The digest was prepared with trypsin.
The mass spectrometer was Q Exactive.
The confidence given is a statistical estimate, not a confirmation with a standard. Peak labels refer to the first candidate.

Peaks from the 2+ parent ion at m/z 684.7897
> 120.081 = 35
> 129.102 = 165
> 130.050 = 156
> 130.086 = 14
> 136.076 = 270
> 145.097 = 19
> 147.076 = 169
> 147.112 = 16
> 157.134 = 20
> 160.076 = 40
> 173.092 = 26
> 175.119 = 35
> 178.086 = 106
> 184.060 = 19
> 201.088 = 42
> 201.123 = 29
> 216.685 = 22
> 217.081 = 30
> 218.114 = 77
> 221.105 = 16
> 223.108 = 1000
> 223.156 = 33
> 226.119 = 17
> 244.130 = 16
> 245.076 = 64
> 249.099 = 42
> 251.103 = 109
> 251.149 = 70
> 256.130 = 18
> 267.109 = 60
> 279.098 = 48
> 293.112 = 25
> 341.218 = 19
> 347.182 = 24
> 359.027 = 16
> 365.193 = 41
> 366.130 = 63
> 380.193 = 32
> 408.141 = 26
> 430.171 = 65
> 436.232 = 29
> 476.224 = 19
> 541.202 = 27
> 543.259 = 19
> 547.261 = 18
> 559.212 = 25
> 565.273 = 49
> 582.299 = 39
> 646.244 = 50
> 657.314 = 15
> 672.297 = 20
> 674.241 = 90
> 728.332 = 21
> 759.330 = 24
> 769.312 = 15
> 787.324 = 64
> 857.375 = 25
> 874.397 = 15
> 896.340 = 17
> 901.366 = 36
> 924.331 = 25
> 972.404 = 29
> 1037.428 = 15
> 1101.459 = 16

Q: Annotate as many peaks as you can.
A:
mz,ion
147.076,y1 +Q
218.114,y2 +A
582.299,y5 +HLN
251.103,b2 +SY
366.130,b3 +D
924.331,b7
1037.428,b8 +L
130.050,y1-17
201.088,y2-17
565.273,y5-17
857.375,y7-17
1101.459,y9-17
223.108,a2
896.340,a7
217.081,int DE-28
223.156,int HL-28
245.076,int DE
249.099,int EH-18
251.149,int HL
267.109,int EH
279.098,int YD
293.112,int EY
365.193,int HLN
380.193,int EHL
408.141,int YDE
430.171,int YEH
436.232,int HLNA
543.259,int YEHL
559.212,int EYEH
136.076,immonium Y

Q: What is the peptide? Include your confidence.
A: SYDEYEHLNAQ
Confidence: high

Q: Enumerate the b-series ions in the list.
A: b2, b3, b7 and b8.

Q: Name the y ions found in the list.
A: y1, y2 and y5.